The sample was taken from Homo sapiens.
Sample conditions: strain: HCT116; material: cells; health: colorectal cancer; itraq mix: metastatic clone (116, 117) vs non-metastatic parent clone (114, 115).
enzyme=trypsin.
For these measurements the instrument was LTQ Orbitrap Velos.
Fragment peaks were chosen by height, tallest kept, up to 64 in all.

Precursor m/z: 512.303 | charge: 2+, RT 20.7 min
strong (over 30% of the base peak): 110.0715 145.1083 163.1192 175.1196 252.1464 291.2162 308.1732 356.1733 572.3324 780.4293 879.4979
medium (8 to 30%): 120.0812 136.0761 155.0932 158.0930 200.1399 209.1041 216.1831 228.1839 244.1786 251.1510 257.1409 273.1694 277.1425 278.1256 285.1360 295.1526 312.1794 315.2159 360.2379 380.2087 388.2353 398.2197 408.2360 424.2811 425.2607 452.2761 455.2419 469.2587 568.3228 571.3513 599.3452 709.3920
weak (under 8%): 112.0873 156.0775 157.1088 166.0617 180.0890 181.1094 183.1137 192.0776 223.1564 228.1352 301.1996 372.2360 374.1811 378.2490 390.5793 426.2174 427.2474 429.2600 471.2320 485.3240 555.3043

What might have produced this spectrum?
(itraq4)-VAHFIHR
Est. probability: 99%

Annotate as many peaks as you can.
175.1196 -> y1 | 312.1794 -> y2 | 425.2607 -> y3 | 572.3324 -> y4 | 709.3920 -> y5 | 780.4293 -> y6 | 244.1786 -> b1 | 315.2159 -> b2 | 452.2761 -> b3 | 599.3452 -> b4 | 157.1088 -> y1-H2O | 158.0930 -> y1-NH3 | 295.1526 -> y2-NH3 | 408.2360 -> y3-NH3 | 555.3043 -> y4-NH3 | 216.1831 -> a1 | 424.2811 -> a3 | 571.3513 -> a4 | 181.1094 -> internal-AH-CO | 209.1041 -> internal-AH | 223.1564 -> internal-IH-CO | 251.1510 -> internal-IH | 257.1409 -> internal-HF-CO | 285.1360 -> internal-HF | 356.1733 -> internal-AHF | 398.2197 -> internal-HFI | 469.2587 -> internal-AHFI | 110.0715 -> immonium H | 112.0873 -> immonium R-NH3 | 120.0812 -> immonium F | 145.1083 -> cleaved tag

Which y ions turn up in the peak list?
y1, y2, y3, y4, y5 and y6.

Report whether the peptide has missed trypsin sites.
No site was missed.

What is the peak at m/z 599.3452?
The peak at m/z 599.3452 comes from b4, that is, the first 4 residues (VAHF), charge 1+.

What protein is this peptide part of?
Serine hydroxymethyltransferase, cytosolic (SHMT1, P34896), residues 421 to 427.